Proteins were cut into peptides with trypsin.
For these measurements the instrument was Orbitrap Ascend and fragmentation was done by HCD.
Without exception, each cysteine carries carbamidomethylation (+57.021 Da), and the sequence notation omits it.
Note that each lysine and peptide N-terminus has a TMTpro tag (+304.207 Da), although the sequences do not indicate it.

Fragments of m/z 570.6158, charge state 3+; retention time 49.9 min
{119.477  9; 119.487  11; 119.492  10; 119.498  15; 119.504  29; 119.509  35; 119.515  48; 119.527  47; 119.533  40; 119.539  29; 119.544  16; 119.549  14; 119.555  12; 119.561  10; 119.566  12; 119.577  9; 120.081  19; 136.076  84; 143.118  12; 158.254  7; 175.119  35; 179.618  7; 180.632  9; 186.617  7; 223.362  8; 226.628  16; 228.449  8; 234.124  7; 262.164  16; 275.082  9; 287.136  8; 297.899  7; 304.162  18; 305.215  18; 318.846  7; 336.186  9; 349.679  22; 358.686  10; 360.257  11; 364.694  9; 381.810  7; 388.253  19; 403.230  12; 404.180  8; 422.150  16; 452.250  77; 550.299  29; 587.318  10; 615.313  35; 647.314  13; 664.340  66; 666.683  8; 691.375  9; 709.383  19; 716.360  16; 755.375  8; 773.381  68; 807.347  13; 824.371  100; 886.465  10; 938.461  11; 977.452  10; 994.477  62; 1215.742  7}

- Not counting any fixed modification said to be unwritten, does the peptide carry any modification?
  Yes, record oxidation on M1.

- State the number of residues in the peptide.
  It has 11 residues.

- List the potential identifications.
    M[Oxidation]YTGLCNFVER	firm

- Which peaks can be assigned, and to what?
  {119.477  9 ?; 119.487  11 ?; 119.492  10 ?; 119.498  15 ?; 119.504  29 ?; 119.509  35 ?; 119.515  48 ?; 119.527  47 ?; 119.533  40 ?; 119.539  29 ?; 119.544  16 ?; 119.549  14 ?; 119.555  12 ?; 119.561  10 ?; 119.566  12 ?; 119.577  9 ?; 120.081  19 immonium F; 136.076  84 immonium Y; 143.118  12 ?; 158.254  7 ?; 175.119  35 y1; 179.618  7 ?; 180.632  9 ?; 186.617  7 ?; 223.362  8 ?; 226.628  16 ?; 228.449  8 ?; 234.124  7 ?; 262.164  16 ?; 275.082  9 internal CN; 287.136  8 y2-NH3; 297.899  7 ?; 304.162  18 y2; 305.215  18 tag ion; 318.846  7 ?; 336.186  9 ?; 349.679  22 ?; 358.686  10 ?; 360.257  11 ?; 364.694  9 ?; 381.810  7 ?; 388.253  19 ?; 403.230  12 y3; 404.180  8 y6-NH3++; 422.150  16 internal CNF; 452.250  77 b1; 550.299  29 y4; 587.318  10 a2; 615.313  35 b2; 647.314  13 y5-NH3; 664.340  66 y5; 666.683  8 ?; 691.375  9 ?; 709.383  19 b4-CH4SO; 716.360  16 b3; 755.375  8 b4-H2O; 773.381  68 b4; 807.347  13 y6-NH3; 824.371  100 y6; 886.465  10 b5; 938.461  11 ?; 977.452  10 y8-NH3; 994.477  62 y8; 1215.742  7 ?}

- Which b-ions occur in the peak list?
  b1, b2, b3, b4 and b5.

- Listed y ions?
  y1, y2, y3, y4, y5, y6 and y8.